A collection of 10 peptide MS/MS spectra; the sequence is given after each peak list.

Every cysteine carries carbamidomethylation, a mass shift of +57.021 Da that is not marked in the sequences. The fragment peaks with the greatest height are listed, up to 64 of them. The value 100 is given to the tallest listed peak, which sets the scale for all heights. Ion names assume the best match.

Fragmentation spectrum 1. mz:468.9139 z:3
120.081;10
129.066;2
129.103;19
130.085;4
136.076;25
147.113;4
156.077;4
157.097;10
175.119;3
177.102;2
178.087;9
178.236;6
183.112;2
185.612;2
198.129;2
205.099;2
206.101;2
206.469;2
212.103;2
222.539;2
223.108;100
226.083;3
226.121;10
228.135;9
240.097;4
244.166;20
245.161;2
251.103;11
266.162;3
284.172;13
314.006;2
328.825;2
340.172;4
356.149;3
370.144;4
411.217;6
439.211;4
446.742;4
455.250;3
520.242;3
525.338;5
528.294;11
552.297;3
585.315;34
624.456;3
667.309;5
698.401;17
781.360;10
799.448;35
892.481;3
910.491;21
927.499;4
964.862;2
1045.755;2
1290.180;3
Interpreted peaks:
120.08	immonium F
129.07	internal AG
129.10	y1-18
130.09	y1-17
136.08	immonium Y
147.11	y1
157.10	internal GV
223.11	a2
228.14	internal VQ
251.10	b2
266.16	y2-18
284.17	y2
439.21	internal GPFH
455.25	y8-18^2+
528.29	y4
585.32	y5
698.40	y6
799.45	y7
927.50	y8
Sequences that fit:
* SYAGVQTLGPFHK (firm, 99%)
Formula: C65H97N17O18
Calculated monoisotopic mass: 1403.7197 Da
Precursor error: +0.1 ppm
Share of listed intensity explained: 66%
From protein: Structural maintenance of chromosomes protein (LOC113499145, A0A7E5W3U5)

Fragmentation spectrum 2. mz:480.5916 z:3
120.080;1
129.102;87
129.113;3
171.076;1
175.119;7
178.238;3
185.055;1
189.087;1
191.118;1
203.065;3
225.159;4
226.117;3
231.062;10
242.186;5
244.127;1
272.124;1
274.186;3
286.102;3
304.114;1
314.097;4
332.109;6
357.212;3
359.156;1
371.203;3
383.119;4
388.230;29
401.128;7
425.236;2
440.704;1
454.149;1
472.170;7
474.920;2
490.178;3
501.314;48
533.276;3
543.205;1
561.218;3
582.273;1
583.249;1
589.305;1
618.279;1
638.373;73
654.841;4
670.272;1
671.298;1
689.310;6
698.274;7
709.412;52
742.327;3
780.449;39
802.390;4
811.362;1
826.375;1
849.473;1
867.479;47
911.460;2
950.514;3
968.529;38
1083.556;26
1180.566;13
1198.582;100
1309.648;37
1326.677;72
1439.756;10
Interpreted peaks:
129.11	immonium R
171.08	internal TS-18
175.12	y1
189.09	internal TS
203.07	internal DD-28
225.16	b2-17
231.06	internal DD
242.19	b2
244.13	internal KD
274.19	y2
286.10	internal DTS-18
304.11	internal DTS
314.10	internal DDT-18
332.11	internal DDT
357.21	b3
359.16	internal KDD
371.20	y3-17
388.23	y3
425.24	y8-18^2+
474.92	precursor-17^3+
501.31	y4
533.28	y10-18^2+
638.37	y5
654.84	y12-18^2+
709.41	y6
780.45	y7
802.39	b8
849.47	y8-18
867.48	y8
950.51	y9-18
968.53	y9
1083.56	y10
1180.57	y11-18
1198.58	y11
1309.65	y12-17
1326.68	y12
1439.76	precursor
Sequences that fit:
* LKDDTSAAHINVR (firm, 99%)
Formula: C60H102N20O21
Calculated monoisotopic mass: 1438.7528 Da
Precursor error: +0.1 ppm
Share of listed intensity explained: 81%

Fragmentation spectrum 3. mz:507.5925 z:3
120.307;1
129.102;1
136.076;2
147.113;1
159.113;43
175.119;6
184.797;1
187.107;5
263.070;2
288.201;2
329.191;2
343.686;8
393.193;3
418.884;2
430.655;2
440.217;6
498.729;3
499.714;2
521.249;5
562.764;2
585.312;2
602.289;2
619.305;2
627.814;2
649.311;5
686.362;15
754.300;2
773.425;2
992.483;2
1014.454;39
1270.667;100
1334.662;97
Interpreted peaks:
159.11	a2
175.12	y1
187.11	b2
329.19	y3-64
393.19	y3
521.25	y4
562.76	y9^2+
585.31	y5-64
619.31	y10^2+
649.31	y5
686.36	internal PLRGFD
1270.67	y11-64
1334.66	y11
Sequences that fit:
* SVPLRGFDQQM[Oxidation]AR (firm, 99%)
Formula: C64H105N21O20S
Calculated monoisotopic mass: 1519.7565 Da
Precursor error: -0.6 ppm
Share of listed intensity explained: 78%

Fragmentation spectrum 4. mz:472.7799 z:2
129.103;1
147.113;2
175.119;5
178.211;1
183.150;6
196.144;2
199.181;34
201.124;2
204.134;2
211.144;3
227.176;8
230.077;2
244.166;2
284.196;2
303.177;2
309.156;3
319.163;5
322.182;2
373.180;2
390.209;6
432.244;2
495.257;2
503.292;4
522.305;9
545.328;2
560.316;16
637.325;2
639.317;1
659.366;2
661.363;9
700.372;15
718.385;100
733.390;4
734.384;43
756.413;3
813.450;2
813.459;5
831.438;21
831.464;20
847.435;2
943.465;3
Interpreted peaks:
175.12	y1
199.18	a2
201.12	internal LS
227.18	b2
284.20	b3
303.18	y3
322.18	y7-18^2+
373.18	y4-17
390.21	y4
503.29	y5
560.32	y6
661.36	y7
700.37	y8-18
718.39	y8
813.46	y9-18
831.46	y9
Sequences that fit:
* LLGTGLSGAR (firm, 99%)
Formula: C40H73N13O13
Calculated monoisotopic mass: 943.5451 Da
Precursor error: +0.2 ppm
Share of listed intensity explained: 65%
From protein: Kinesin-like protein KIF20B isoform X1 (LOC113499871, A0A7E5W7P1)

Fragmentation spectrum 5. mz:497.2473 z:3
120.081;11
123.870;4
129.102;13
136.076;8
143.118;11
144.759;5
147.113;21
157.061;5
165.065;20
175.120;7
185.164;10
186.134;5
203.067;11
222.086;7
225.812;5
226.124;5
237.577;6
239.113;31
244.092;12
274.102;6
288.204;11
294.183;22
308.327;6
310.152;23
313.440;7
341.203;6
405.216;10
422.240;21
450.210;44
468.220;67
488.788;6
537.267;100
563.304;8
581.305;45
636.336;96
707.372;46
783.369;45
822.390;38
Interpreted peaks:
120.08	immonium F
129.10	y1-18
147.11	y1
203.07	internal SD
239.11	b2
244.09	internal DQ
274.10	internal SDA
294.18	y2
310.15	b3
405.22	y3-17
422.24	y3
450.21	b5-18
468.22	b5
537.27	y4
581.31	b6
636.34	y5
707.37	y6
783.37	b8
Sequences that fit:
* THASALSDAVDQFK (firm, 99%)
Formula: C64H100N18O23
Calculated monoisotopic mass: 1488.7209 Da
Precursor error: -0.5 ppm
Share of listed intensity explained: 78%
From protein: COMM domain-containing protein 4 isoform X1 (LOC113499248, A0A7E5W4B3)

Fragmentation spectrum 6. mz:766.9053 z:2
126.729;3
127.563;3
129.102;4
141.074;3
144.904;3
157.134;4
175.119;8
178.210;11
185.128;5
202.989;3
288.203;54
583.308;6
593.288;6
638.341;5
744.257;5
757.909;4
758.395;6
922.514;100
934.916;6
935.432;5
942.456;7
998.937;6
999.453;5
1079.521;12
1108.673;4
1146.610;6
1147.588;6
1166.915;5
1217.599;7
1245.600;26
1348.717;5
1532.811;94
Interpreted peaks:
157.13	a2
175.12	y1
185.13	b2
288.20	y2
593.29	b6-18
757.91	precursor-18^2+
758.40	precursor-17^2+
922.51	y8
1146.61	y10
1245.60	b12
1532.81	precursor
Sequences that fit:
* ALMASHPAHTIDLR (good, 90%)
Formula: C66H109N21O19S
Calculated monoisotopic mass: 1531.7929 Da
Precursor error: +2.0 ppm
Share of listed intensity explained: 74%
From protein: Importin-11 isoform X1 (LOC113503327, A0A7E5WLI0)

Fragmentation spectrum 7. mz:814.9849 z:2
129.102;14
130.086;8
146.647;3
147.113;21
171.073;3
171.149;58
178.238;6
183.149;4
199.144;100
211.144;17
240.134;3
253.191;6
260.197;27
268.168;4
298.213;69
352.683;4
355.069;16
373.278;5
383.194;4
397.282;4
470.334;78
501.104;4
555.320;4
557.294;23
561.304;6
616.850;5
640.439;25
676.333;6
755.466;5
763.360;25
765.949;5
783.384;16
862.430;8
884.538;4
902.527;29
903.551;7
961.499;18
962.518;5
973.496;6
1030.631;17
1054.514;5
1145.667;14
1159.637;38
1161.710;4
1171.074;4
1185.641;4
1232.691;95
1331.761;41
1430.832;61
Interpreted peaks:
129.10	y1-18
130.09	y1-17
147.11	y1
171.15	a2
183.15	internal LP-28
199.14	b2
211.14	internal LP
260.20	y2
268.17	internal GLP
298.21	b3
373.28	y3
383.19	internal DGLP
397.28	b4
470.33	y4
616.85	y11^2+
640.44	y6
755.47	y7
902.53	y8
1030.63	y9
1145.67	y10
1159.64	b11
1232.69	y11
1331.76	y12
1430.83	y13
Sequences that fit:
* VVVVSDKFDGLPLIK (firm, 99%)
Formula: C77H129N17O21
Calculated monoisotopic mass: 1627.9549 Da
Precursor error: +0.2 ppm
Share of listed intensity explained: 79%
From protein: BolA-like protein DDB_G0274169 (LOC113500454, A0A7E5W9B6)

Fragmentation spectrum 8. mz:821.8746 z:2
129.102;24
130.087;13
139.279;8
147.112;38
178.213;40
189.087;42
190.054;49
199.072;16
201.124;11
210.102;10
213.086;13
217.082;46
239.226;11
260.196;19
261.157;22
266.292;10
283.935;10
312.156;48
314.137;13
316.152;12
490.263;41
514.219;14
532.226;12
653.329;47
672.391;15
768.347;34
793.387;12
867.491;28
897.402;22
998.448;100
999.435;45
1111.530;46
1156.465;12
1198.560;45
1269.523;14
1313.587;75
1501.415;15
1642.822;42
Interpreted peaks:
129.10	y1-18
130.09	y1-17
147.11	y1
189.09	a2
199.07	b2-18
201.12	internal SL
217.08	b2
261.16	y2
312.16	b3-18
316.15	internal LDS
490.26	y4
514.22	b5-18
532.23	b5
653.33	y5
768.35	y6
897.40	y7
998.45	y8
1111.53	y9
1198.56	y10
1313.59	y11
Sequences that fit:
* DTLDSLTEDYTQNK (firm, 99%)
Formula: C68H107N17O30
Calculated monoisotopic mass: 1641.7370 Da
Precursor error: -1.4 ppm
Share of listed intensity explained: 66%

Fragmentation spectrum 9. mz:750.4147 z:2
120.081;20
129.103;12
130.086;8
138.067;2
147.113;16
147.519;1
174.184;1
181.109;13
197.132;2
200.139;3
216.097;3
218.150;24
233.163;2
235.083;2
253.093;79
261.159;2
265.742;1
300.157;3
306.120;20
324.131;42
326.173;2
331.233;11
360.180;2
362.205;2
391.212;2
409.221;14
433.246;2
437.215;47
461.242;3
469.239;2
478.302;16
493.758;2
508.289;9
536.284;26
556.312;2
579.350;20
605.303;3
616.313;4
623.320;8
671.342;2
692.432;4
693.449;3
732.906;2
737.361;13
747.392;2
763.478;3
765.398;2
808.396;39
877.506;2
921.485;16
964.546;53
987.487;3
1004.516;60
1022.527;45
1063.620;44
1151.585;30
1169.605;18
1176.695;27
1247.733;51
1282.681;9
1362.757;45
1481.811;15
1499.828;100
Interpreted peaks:
120.08	immonium F
129.10	y1-18
130.09	y1-17
147.11	y1
200.14	y2-18
218.15	y2
233.16	internal FL-28
235.08	b2-18
253.09	b2
261.16	internal FL
300.16	internal DAL
306.12	b3-18
324.13	b3
331.23	y3
360.18	b7-18^2+
362.21	internal LTF
409.22	a4
433.25	internal ALTF
437.22	b4
461.24	b9^2+
478.30	y4
508.29	a5
536.28	b5
579.35	y5
605.30	b6-18
623.32	b6
692.43	y6
737.36	b7
763.48	y7
808.40	b8
877.51	y8
921.49	b9
964.55	y9
1004.52	b10-18
1022.53	b10
1063.62	y10
1151.59	b11-18
1169.61	b11
1176.70	y11
1247.73	y12
1282.68	b12
1362.76	y13
1499.83	precursor
Sequences that fit:
* HDALVSNALTFLAK (firm, 99%)
Formula: C68H110N18O20
Calculated monoisotopic mass: 1498.8144 Da
Precursor error: +0.3 ppm
Share of listed intensity explained: 93%
From protein: Exportin-2 (LOC113494292, A0A7E5VJ98)

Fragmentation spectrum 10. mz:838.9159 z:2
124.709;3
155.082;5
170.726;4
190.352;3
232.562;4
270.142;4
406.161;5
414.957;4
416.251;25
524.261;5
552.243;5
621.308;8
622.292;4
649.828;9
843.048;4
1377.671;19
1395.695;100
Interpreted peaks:
155.08	a2
416.25	y4
552.24	internal PGPGNE
621.31	y12^2+
622.29	b13-18^2+
649.83	y13^2+
1377.67	y14-18
1395.70	y14
Sequences that fit:
* [Gln->pyro-Glu]-QAVPGPGNEGNEKPTAK (good, 90%)
Formula: C71H113N21O26
Calculated monoisotopic mass: 1675.8166 Da
Precursor error: +0.4 ppm
Share of listed intensity explained: 83%
From protein: N(6)-adenosine-methyltransferase non-catalytic subunit METTL14 (LOC113497665, A0A7E5VXY0)

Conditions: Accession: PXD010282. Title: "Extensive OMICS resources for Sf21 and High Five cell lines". The study covers Spodoptera frugiperda and Trichoplusia ni. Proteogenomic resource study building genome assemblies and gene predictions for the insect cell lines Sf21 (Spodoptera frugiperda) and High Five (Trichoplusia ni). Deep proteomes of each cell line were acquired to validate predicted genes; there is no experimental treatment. The peptides come from proteins digested with trypsin. The peak lists were processed by MaxQuant, which moves fragments of known charge to their 1+ m/z.